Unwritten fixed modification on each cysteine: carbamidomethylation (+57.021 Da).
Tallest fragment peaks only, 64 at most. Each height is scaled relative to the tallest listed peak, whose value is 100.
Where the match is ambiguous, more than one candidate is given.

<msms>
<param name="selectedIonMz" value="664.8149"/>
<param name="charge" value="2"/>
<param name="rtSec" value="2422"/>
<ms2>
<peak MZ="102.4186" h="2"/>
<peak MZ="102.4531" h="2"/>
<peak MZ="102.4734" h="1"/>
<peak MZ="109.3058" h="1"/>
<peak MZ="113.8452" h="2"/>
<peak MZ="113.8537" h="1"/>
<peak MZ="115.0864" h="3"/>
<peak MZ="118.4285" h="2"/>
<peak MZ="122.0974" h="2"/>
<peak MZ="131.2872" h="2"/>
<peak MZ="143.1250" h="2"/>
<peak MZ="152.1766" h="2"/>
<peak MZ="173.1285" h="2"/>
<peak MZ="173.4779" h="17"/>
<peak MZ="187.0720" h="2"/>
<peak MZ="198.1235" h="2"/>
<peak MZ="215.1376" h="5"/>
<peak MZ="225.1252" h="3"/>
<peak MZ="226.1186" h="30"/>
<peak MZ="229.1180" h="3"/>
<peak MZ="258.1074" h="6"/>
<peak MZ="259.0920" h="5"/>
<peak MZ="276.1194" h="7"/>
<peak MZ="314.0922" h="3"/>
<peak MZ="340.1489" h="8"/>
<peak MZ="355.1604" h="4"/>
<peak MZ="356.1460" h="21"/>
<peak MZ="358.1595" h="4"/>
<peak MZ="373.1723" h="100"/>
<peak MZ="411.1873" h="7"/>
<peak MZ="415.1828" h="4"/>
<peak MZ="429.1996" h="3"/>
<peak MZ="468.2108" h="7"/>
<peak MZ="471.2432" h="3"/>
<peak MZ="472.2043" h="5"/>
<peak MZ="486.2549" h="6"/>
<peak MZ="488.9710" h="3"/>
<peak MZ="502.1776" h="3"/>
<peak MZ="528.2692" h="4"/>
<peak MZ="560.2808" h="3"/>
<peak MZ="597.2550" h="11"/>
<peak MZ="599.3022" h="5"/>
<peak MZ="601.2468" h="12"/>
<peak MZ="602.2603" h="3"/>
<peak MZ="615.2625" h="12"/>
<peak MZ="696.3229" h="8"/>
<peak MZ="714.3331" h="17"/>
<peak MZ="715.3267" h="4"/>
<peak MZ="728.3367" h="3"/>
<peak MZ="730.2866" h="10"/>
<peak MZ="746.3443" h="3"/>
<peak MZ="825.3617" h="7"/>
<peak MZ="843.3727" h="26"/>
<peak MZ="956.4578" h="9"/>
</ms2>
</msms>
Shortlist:
#1 EIDAGEVEIPQE [99%]
Elemental formula: C56H89N13O24
Monoisotopic mass: 1327.6143 Da
Matched intensity: 76%
Bonds covered: 7 of 11
Neutral mass: 1327.615 Da
Order taken from the database: E1-D3, G5-E6, Q11-E12
Annotated peaks: 187.0720 is int(DA), 198.1235 is int(PQ-CO), 215.1376 is a2, 225.1252 is b2-H2O, 226.1186 is int(PQ), 229.1180 is int(ID), 258.1074 is y2-H2O, 259.0920 is y2-NH3, 276.1194 is y2, 340.1489 is b3-H2O, 355.1604 is y3-H2O, 356.1460 is y3-NH3, 358.1595 is b3, 373.1723 is y3, 411.1873 is b4-H2O, 415.1828 is int(GEVE), 429.1996 is b4, 468.2108 is b5-H2O, 471.2432 is int(EVEI), 486.2549 is y4, 597.2550 is b6-H2O, 615.2625 is b6, 696.3229 is b7-H2O, 714.3331 is b7, 825.3617 is b8-H2O, 843.3727 is b8, 956.4578 is b9

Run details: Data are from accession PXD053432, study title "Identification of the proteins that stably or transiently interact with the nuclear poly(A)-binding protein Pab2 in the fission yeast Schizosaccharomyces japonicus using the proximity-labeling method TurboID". Species: Schizosaccharomyces japonicus. The proteins underwent trypsin digestion. Instrument = Orbitrap Fusion; fragmentation = HCD.